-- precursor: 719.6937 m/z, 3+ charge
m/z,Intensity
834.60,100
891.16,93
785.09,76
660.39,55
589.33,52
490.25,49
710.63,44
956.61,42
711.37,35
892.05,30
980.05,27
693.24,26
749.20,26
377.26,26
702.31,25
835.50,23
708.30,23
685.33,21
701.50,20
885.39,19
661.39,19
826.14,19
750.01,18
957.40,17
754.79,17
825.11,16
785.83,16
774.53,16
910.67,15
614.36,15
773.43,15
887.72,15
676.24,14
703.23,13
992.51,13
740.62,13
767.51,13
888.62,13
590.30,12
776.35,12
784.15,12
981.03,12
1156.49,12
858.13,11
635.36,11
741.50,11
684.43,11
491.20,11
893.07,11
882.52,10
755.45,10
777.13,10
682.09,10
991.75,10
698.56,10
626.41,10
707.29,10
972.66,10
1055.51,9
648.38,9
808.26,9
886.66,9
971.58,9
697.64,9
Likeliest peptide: VVYFTNSGSEANDLAVLMAR
Confidence in the match: highly likely, 90%
Calculated monoisotopic mass: 2156.0572 Da | Precursor error: +1.0 ppm | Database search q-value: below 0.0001 | Order taken from the database: Y3-F4, N6-N12, A19-R20
Fragment annotation: 377.26 -> y_3+ | 490.25 -> y_4+ | 491.20 -> y_4+ isotope | 589.33 -> y_5+ | 590.30 -> y_5+ isotope | 635.36 -> b_12++ | 660.39 -> y_6+ | 661.39 -> y_6+ isotope | 707.29 -> b_6-NH3+ | 755.45 -> y_7-H2O+ | 773.43 -> y_7+ | 774.53 -> y_15++ | 785.09 -> b_15++ | 825.11 -> y_16++ | 834.60 -> b_16++ | 891.16 -> b_17++ | 956.61 -> b_18++ | 980.05 -> y_18++

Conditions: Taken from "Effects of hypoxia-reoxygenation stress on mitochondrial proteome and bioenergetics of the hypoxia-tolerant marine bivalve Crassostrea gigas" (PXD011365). Sample species: Magallana gigas. Experimental condition: material: gill mitochondria; extract: phosphoprotein-enriched mitochondrial proteins. Enzyme: trypsin. MS2 resolution: low (0.5 m/z tolerance).